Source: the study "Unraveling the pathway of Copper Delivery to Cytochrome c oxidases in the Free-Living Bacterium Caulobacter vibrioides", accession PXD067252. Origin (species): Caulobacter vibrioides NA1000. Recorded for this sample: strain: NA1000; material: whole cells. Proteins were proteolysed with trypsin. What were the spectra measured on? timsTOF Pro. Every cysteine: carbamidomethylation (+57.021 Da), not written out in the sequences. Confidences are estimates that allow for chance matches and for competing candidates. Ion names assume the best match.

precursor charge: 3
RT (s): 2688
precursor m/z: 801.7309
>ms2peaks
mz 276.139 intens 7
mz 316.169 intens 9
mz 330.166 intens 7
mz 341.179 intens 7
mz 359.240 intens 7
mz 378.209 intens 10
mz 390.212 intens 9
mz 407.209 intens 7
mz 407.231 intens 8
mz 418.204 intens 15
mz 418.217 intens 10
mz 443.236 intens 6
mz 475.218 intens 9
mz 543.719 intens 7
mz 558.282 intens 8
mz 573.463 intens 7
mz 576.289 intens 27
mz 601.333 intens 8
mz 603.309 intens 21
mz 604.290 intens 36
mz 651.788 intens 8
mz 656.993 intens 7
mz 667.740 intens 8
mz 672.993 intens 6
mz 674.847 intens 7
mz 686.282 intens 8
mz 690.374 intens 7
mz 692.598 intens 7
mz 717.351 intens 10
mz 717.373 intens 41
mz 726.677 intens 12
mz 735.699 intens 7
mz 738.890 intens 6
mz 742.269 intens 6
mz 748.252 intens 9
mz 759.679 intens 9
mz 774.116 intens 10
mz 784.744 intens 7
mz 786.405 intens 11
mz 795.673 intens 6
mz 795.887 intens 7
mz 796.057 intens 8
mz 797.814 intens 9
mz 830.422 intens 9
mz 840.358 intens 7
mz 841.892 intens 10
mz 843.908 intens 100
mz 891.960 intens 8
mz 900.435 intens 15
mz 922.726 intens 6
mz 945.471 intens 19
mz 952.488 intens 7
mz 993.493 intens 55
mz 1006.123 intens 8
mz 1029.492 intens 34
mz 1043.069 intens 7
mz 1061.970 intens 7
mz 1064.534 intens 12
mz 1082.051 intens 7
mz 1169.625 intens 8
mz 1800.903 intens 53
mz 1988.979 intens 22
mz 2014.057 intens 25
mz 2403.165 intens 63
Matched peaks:
m/z 843.91: y14^2+
m/z 2403.17: precursor
m/z 993.49: y16^2+
m/z 1800.90: b16
m/z 717.37: b7
m/z 604.29: b6
m/z 576.29: a6
m/z 603.31: y5
m/z 945.47: y8
m/z 418.20: b5
m/z 900.44: y15^2+
m/z 1064.53: y18^2+
m/z 786.41: b8-H2O
m/z 830.42: y7
m/z 390.21: a5
m/z 796.06: precursor-NH3^3+
m/z 359.24: y3
m/z 407.21: y7-NH3^2+
m/z 276.14: b3
Candidates:
* AGFAAWISPDKWQDQVDEALR, probability 90%
Modifications: none
Formula: C109H159N29O33
Monoisotopic mass: 2402.1655 Da
Precursor error: +2.2 ppm
Backbone bonds with an ion: 8 of 20
Taxon: Caulobacter vibrioides
Order not shown by the fragments: A1-F3, S8-Q13, Q15-V16, D17-E18, A19-R21